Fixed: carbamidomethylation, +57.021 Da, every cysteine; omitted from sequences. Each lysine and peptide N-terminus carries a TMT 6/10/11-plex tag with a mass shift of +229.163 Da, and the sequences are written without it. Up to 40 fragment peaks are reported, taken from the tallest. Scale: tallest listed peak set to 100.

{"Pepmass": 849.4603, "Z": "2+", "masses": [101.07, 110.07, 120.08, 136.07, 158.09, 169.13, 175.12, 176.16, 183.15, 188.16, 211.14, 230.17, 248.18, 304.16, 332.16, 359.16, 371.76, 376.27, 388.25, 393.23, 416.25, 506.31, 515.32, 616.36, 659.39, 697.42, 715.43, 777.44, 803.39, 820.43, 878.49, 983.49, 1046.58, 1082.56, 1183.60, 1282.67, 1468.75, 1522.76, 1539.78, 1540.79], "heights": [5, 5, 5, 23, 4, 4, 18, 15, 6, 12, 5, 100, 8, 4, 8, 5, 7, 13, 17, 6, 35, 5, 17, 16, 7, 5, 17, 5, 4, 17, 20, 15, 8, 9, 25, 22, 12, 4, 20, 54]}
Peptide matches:
#1 WVTVYPAYLNSR | high
Modified residues: only the fixed ones | Molecular formula: C78[13C]4H121N18[15N]O20 | Monoisotopic mass: 1696.9140 Da | Precursor error: -4.7 ppm | Share of listed intensity explained: 66% | Protein: Signal recognition particle 19 kDa protein (NEMVEDRAFT_v1g178876, A7RJY5) | Position in protein: 15-26 | Measured neutral mass: 1696.906 Da | Order taken from the database: P6-A7, Y8-S11
Fragment assignments:
mz,ion
230.17,whole tag
416.25,b1
1183.60,y10
136.07,imm Y
1282.67,y11
878.49,b5
175.12,y1
715.43,b4
820.43,y7
388.25,a1
515.32,b2
616.36,b3
983.49,y8
1082.56,y9
1046.58,b7
332.16,int. YPA
697.42,b4-18
359.16,y3-17
158.09,y1-17
803.39,y7-17

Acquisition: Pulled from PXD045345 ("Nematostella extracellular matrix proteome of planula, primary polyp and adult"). The sample derives from Nematostella vectensis. Conditions of this sample: material: decellularized mesoglea (extracellular matrix). Digestion protease: trypsin. The instrument in this experiment was Q Exactive.